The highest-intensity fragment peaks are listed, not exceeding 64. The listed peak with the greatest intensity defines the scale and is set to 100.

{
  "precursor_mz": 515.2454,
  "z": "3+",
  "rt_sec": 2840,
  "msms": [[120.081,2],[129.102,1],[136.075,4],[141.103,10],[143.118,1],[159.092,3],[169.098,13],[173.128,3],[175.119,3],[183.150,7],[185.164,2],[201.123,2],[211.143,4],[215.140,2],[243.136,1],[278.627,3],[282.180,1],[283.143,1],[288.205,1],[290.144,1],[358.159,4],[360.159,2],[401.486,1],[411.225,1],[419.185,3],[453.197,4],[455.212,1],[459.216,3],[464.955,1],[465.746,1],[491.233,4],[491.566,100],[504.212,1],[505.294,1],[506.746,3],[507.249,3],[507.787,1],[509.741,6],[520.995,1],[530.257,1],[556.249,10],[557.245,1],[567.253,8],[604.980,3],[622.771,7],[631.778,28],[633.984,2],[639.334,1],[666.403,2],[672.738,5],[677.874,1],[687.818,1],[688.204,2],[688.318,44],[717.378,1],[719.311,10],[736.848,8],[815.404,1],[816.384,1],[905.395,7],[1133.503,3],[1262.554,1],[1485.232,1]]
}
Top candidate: APIQ[Deamidated]DIWYHEDR
Est. probability: 99%
Modifications: deamidation on Q4
Chemical formula: C70H98N18O22
Precursor mass error: +2.6 ppm
Explained intensity: 85%
Species: Homo sapiens
Residues the ladder does not order: none
Marked peaks: y11+++ 491.566 | y10++ 688.318 | y9++ 631.778 | b2 169.098 | a2 141.103 | y4 556.249 | y5 719.311 | y8++ 567.253 | y11++ 736.848 | int(PI-CO) 183.150 | y6 905.395 | y9-H2O++ 622.771 | y7++ 509.741 | Imm-Y 136.075 | y6++ 453.197 | int(PI) 211.143 | int(IQ[Deamidated]D) 358.159 | y4++ 278.627 | y10+++ 459.216 | y8 1133.503 | Imm-W 159.092 | y3 419.185 | y1 175.119 | int(IQ[Deamidated]-CO) 215.140 | y5++ 360.159 | int(PIQ[Deamidated]D) 455.212 | y2 290.144 | y9 1262.554 | b6 639.334 | b4 411.225 | int(IQ[Deamidated]) 243.136 | b3 282.180

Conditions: organism=Homo sapiens. Digest: trypsin. Tandem mass spectra were obtained by HCD.